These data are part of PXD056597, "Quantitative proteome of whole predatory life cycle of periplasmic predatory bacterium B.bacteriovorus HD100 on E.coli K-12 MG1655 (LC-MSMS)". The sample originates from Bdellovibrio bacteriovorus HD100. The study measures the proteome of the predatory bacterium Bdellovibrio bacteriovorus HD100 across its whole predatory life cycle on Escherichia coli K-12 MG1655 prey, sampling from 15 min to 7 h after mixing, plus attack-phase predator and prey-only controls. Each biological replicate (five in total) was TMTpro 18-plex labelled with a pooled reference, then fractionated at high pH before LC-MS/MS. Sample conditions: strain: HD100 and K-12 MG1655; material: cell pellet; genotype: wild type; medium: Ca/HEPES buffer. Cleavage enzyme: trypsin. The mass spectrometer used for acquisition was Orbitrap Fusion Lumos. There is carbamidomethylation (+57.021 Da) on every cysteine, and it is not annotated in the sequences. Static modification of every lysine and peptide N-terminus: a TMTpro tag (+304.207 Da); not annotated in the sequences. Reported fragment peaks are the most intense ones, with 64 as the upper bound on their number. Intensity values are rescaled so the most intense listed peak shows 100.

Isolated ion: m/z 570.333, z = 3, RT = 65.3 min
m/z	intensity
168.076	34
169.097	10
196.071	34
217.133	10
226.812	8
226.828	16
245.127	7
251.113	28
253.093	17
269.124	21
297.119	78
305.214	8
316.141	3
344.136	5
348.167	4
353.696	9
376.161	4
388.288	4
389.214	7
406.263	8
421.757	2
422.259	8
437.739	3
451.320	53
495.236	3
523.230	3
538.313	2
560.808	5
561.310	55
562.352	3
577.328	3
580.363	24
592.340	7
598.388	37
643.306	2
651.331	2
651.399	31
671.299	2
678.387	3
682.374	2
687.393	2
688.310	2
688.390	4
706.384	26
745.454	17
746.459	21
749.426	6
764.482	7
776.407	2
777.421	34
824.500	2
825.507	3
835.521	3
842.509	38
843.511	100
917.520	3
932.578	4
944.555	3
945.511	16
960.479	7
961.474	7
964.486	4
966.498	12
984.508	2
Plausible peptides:
* TWNAPAIAEK	almost certain
Modifications: only the fixed ones; Formula: C66[13C]14H127N15[15N]4O21; Calculated monoisotopic mass: 1707.9805 Da; Share of listed intensity explained: 26%; Bond coverage: 9 of 9; Taxon: Bdellovibrio bacteriovorus
Marked peaks: cleaved tag (305.214), b1 (406.263), y1 (451.320), y2-H2O (562.352), y2 (580.363), b2 (592.340), y3 (651.399), a3 (678.387), b3 (706.384), a4 (749.426), y4 (764.482), b4 (777.421), y5 (835.521), a6 (917.520), y6 (932.578), b6 (945.511)